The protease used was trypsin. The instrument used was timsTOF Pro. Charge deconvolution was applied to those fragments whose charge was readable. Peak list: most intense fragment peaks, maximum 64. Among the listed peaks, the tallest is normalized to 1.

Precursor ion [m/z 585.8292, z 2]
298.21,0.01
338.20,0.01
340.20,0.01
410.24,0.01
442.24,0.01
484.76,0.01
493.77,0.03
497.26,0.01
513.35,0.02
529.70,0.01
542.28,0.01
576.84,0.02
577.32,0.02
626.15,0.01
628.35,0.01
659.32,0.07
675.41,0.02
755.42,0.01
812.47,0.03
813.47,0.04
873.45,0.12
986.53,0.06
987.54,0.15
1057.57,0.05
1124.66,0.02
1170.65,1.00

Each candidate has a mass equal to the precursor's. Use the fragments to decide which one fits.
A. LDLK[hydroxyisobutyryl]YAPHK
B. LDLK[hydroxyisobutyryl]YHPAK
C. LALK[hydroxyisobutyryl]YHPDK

C, namely LALK[hydroxyisobutyryl]YHPDK. Counting the matched b and y ions gives 1 for A, 1 for B and 9 for C.

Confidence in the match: strong
Ion assignments: 298.21 b_3, 338.20 b_5 2+, 484.76 y_7-H2O 2+, 493.77 y_7 2+, 577.32 precursor-NH3 2+, 628.35 int. LK[hydroxyisobutyryl]YH, 659.32 y_5, 675.41 b_5, 812.47 b_6, 873.45 y_6, 986.53 y_7, 1057.57 y_8, 1170.65 precursor